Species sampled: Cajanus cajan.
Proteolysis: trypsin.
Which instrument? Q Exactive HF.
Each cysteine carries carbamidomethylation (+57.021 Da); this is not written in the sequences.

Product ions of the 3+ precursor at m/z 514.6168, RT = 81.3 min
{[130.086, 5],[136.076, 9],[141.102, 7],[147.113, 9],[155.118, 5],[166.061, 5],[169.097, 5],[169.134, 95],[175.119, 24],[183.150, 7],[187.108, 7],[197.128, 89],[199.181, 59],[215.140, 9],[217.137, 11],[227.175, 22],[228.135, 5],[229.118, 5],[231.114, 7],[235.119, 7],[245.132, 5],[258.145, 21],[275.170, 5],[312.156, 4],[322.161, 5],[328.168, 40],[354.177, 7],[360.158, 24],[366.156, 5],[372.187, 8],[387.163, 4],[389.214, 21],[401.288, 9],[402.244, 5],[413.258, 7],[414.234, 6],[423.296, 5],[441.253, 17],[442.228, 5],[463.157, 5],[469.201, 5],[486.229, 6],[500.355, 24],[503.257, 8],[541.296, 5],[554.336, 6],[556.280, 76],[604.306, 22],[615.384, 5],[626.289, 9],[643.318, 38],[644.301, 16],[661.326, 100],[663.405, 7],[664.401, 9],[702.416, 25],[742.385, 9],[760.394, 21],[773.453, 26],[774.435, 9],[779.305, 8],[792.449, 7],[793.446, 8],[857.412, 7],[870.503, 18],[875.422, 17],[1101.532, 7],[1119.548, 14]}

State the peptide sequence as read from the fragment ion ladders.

In neutral form, the 3+ precursor at m/z 514.6168 has a mass of 1540.829 Da.

y ladder as read from the C-terminus, with water plus a proton (19.018) as the base:
y1 147.113: +128.095 = K
y2 275.170: +128.057 = Q
y3 389.214: +114.044 = N
y4 503.257: +114.043 = N
y5 604.306: +101.049 = T
y6 661.326: +57.020 = G
y7 760.394: +99.068 = V
y8 875.422: +115.028 = D
y10 1119.548: +244.126 = perhaps F + P, or L/I + M (order unknown)
Delta mass, final y ion to intact peptide (MH+): 422.29 = a gap, left open

The b ladder begins at 1.007 (a proton) and is read from the N-terminus:
b2 227.175: +226.168 = tentatively L/I + L/I
b4 423.296: +196.121 = perhaps P + V (order unknown)
b5 554.336: +131.040 = M

Across the two ladders, b 554.336 to the complement of y 875.422: 113.09 = L/I

Combined: (226.168 Da)(196.121 Da)MLDVGTNNQK. These steps give only the mass of each gap. Any L could be I.

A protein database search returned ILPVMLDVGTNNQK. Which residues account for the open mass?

- IL: calculated 226.168, observed 226.168
- PV: calculated 196.121, observed 196.121
The whole peptide comes to 1540.828 Da, against 1540.829 measured.

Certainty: 0.99
Annotated peaks: 130.086 is y(1)-NH3, 147.113 is y(1), 199.181 is a(2), 227.175 is b(2), 258.145 is y(2)-NH3, 275.170 is y(2), 322.161 is y(6)-H2O^2+, 328.168 is int PVM, 360.158 is int MLD, 372.187 is y(3)-NH3, 387.163 is int GTNN, 389.214 is y(3), 423.296 is b(4), 441.253 is int LPVM, 486.229 is y(4)-NH3, 503.257 is y(4), 554.336 is b(5), 556.280 is int PVMLD, 604.306 is y(5), 643.318 is y(6)-H2O, 644.301 is y(6)-NH3, 661.326 is y(6), 742.385 is y(7)-H2O, 760.394 is y(7), 857.412 is y(8)-H2O, 875.422 is y(8), 1101.532 is y(10)-H2O, 1119.548 is y(10)